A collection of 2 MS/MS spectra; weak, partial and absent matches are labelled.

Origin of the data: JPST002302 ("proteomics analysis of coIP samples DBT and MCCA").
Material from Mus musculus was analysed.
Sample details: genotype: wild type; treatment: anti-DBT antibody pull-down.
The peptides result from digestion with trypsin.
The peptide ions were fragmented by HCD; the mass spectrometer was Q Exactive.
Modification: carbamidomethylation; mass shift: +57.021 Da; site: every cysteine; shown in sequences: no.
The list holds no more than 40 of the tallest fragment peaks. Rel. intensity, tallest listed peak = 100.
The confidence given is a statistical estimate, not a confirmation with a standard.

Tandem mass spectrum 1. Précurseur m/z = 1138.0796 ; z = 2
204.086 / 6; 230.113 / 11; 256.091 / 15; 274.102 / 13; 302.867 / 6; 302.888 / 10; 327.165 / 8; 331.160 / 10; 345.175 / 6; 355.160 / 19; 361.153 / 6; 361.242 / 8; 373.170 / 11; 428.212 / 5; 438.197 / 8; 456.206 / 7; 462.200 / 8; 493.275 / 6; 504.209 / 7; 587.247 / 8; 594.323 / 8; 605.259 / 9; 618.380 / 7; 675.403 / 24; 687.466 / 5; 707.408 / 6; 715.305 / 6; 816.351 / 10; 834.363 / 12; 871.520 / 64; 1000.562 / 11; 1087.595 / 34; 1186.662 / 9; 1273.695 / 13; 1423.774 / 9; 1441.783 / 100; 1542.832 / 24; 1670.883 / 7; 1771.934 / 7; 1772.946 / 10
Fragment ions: y3 (361.242); y6 (618.380); y7 (675.403); y9 (871.520); y10 (1000.562); y11 (1087.595); y12 (1186.662); y13 (1273.695); y15 (1441.783); y16 (1542.832); y17 (1670.883); y18 (1771.934); b3 (274.102); b4 (373.170); b5 (504.209); b6 (605.259); b8 (834.363); y15-H2O (1423.774); b3-H2O (256.091); b4-H2O (355.160); b6-H2O (587.247); b7-H2O (715.305); b8-H2O (816.351); a4 (345.175); int(TQ) (230.113); int(QTP) (327.165); int(TQT) (331.160); int(MTQ) (361.153); int(TQTP) (428.212); int(MTQT) (462.200); y18 M+1 (1772.946)
Assignment: ADSVMTQTPASVSEPVGGTVTIK [likely, 75%]

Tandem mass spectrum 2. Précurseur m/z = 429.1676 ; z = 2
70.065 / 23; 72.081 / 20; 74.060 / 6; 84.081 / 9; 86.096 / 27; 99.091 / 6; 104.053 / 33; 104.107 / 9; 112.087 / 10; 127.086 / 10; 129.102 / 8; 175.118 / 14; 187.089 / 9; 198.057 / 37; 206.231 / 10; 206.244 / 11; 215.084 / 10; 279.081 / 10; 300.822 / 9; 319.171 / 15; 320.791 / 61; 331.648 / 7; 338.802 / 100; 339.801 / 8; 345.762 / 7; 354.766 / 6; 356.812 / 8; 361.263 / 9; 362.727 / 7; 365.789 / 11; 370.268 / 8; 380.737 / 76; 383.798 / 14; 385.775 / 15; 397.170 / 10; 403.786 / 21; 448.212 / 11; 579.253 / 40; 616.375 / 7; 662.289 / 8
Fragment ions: y1 (175.118); y3 (319.171); y4 (448.212); y5 (579.253); b2 (279.081); b2-CH4SO (215.084); p-CH4SO++ (397.170); imm(M) (104.053); imm(R-NH3) (112.087)
Assignment: M(ox)MMQ(deam)SGR [possible, 60%]; alternatively MM(ox)MQ(deam)SGR [possible, 40%]
Too few site-determining ions to place the modification firmly.